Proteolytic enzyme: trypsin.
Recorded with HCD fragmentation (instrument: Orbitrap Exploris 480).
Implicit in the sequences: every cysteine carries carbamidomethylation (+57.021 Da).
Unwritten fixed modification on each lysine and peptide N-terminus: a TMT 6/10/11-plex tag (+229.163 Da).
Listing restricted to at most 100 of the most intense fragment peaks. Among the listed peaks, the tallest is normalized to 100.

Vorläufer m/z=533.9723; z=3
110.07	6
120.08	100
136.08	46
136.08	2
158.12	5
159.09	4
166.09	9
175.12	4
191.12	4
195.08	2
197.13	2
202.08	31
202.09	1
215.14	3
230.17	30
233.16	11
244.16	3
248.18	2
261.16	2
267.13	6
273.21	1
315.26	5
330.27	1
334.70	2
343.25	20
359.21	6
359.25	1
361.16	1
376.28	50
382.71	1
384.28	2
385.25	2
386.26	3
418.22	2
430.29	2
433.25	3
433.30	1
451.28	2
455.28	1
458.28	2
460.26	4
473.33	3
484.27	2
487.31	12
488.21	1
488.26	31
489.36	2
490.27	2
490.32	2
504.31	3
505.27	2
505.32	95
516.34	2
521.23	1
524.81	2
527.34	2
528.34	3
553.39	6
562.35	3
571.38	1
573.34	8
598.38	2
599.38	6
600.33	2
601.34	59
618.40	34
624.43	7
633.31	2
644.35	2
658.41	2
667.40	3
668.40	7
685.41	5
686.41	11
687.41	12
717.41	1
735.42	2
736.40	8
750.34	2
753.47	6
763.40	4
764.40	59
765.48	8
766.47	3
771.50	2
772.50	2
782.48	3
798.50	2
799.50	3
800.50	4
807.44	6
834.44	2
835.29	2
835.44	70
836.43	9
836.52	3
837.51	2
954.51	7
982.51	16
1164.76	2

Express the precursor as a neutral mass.
The m/z less the proton mass (1.00728), all multiplied by 3, is 1598.895 Da.

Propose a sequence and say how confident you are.
EEIYAFIEK
Estimated confidence: 99%

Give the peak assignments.
immonium F	120.08
immonium Y	136.08
intact tag	230.17
int(FI-CO)	233.16
y2-H2O²⁺	244.16
int(FI)	261.16
b1	359.21
y1-NH3	359.25
y1	376.28
a2	460.26
y2-H2O	487.31
b2	488.26
y2	505.32
a3	573.34
b3	601.34
y3	618.40
a4	736.40
b4	764.40
a5	807.44
b5	835.44
a6	954.51
b6	982.51

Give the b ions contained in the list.
b1, b2, b3, b4, b5 and b6.

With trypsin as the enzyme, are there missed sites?
No missed cleavages.

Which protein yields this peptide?
RagB/SusD family nutrient uptake outer membrane protein (EU348_03055, A0A411DIM2, Chryseobacterium indologenes), residues 191 to 199.

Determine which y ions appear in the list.
y1, y2 and y3.